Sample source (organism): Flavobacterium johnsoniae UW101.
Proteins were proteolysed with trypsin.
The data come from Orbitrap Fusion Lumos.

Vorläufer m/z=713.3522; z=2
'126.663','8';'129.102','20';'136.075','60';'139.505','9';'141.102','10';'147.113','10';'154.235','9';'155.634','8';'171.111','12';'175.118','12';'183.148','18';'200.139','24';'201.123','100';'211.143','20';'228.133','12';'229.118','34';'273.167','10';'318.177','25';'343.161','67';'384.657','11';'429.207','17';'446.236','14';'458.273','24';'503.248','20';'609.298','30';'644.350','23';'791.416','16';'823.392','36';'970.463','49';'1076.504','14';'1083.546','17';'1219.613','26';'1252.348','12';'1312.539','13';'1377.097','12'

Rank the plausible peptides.
1. DINLFDVYQGNK (prob. 0.99)

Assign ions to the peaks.
y1 +K	147.113
y3 +GN	318.177
y4 +Q	446.236
y5 +Y	609.298
y7 +DV	823.392
y8 +F	970.463
y9 +L	1083.546
b2 +DI	229.118
b3 +N	343.161
y1-H2O	129.102
y4-NH3	429.207
a2	201.123
internal-IN-CO	200.139
internal-IN	228.133
imm(Y)	136.075

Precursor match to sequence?
Calc. m/z 713.3541, error -2.6 ppm.

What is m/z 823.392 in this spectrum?
Assignment for m/z 823.392: y7, i.e. the last 7 residues (DVYQGNK), charge 1+.

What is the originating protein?
Phenylalanine--tRNA ligase beta subunit (pheT, A5FFM8), residues 749 to 760.

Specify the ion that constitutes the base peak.
Peak at m/z 201.123, assigned a2: the first 2 residues (DI), charge 1+, minus CO.